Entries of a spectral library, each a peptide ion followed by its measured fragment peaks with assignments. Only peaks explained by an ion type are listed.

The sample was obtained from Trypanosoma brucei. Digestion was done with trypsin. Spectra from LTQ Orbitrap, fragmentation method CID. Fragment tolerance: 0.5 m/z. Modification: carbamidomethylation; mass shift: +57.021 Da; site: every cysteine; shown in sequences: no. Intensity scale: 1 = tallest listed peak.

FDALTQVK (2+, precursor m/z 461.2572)
235.04 = 0.128 <a2>
246.24 = 0.043 <y2>
263.03 = 0.468 <b2>
334.12 = 0.175 <b3>
374.20 = 0.072 <y3>
419.14 = 0.121 <a4>
429.09 = 0.101 <b4-H2O>
430.05 = 0.016 <b4-H2O isotope>
447.00 = 0.162 <b4>
448.03 = 0.021 <b4 isotope>
452.26 = 0.501 <parent-H2O²⁺>
475.34 = 0.186 <y4>
476.41 = 0.040 <y4 isotope>
530.19 = 0.037 <b5-H2O>
570.48 = 0.039 <y5-H2O>
571.54 = 0.013 <y5-H2O isotope>
588.37 = 0.291 <y5>
589.39 = 0.051 <y5 isotope>
658.32 = 0.023 <b6-H2O>
659.39 = 1.000 <y6>
660.50 = 0.238 <y6 isotope>
774.60 = 0.096 <y7>
Estimated confidence: confident

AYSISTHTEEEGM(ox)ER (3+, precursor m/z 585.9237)
235.21 = 0.066 <b2>
502.11 = 0.583 <y13-H2O³⁺>
624.97 = 0.087 <b11²⁺>
661.38 = 0.174 <y11²⁺>
717.94 = 0.148 <y12²⁺ or b13-H2O²⁺>
752.70 = 0.114 <y13-H2O²⁺ or y13-NH3²⁺>
761.51 = 1.000 <y13²⁺>
766.26 = 0.029 <y6>
842.95 = 0.024 <y14²⁺>
Estimated confidence: confident

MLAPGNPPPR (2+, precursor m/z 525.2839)
245.13 = 0.111 <b2>
272.20 = 0.088 <y2>
316.23 = 0.435 <b3>
367.83 = 0.557 <y7²⁺>
403.49 = 0.548 <y8²⁺>
466.35 = 0.383 <y4>
467.45 = 0.096 <y4 isotope>
515.90 = 0.609 <parent-H2O²⁺>
567.25 = 0.091 <b6-NH3>
584.48 = 0.075 <b6>
734.41 = 1.000 <y7>
735.45 = 0.148 <y7 isotope>
805.51 = 0.390 <y8>
806.47 = 0.099 <y8 isotope>
Estimated confidence: confident

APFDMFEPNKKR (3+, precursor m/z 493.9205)
321.82 = 0.158 <y5²⁺>
470.52 = 1.000 <y11³⁺>
525.29 = 0.099 <y8²⁺ or b9²⁺>
583.07 = 0.212 <y9²⁺>
642.55 = 0.021 <y5>
656.65 = 0.536 <y10²⁺>
705.12 = 0.109 <y11²⁺>
838.37 = 0.026 <b7>
Estimated confidence: probable

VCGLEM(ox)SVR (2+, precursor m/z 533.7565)
175.25 = 0.033 <y1>
260.16 = 0.142 <b2>
274.11 = 0.024 <y2>
317.14 = 0.060 <b3>
361.25 = 0.052 <y3>
402.24 = 0.081 <a4>
430.36 = 0.097 <b4>
484.22 = 0.629 <y8²⁺>
508.21 = 0.130 <y4>
509.40 = 0.023 <y4 isotope>
524.60 = 0.210 <parent-H2O²⁺>
637.32 = 0.295 <y5>
638.39 = 0.063 <y5 isotope>
706.34 = 0.029 <b6>
750.40 = 0.064 <y6>
807.39 = 1.000 <y7>
808.49 = 0.334 <y7 isotope>
967.40 = 0.024 <y8>
Estimated confidence: confident

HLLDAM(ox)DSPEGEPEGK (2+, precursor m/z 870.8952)
430.34 = 0.325 <y4>
479.31 = 0.242 <b4>
550.52 = 0.299 <b5>
802.45 = 0.108 <y15²⁺>
812.45 = 1.000 <b7>
813.38 = 0.573 <b7 isotope>
842.46 = 0.536 <y8>
843.31 = 0.181 <y8 isotope>
911.45 = 0.120 <y9-H2O>
929.55 = 0.765 <y9>
930.48 = 0.226 <y9 isotope>
1125.65 = 0.138 <b10>
1262.58 = 0.121 <y12>
1311.50 = 0.457 <b12>
1359.61 = 0.221 <y13-H2O>
1377.60 = 0.161 <y13>
1490.72 = 0.321 <y14>
1537.79 = 0.132 <b14>
Estimated confidence: confident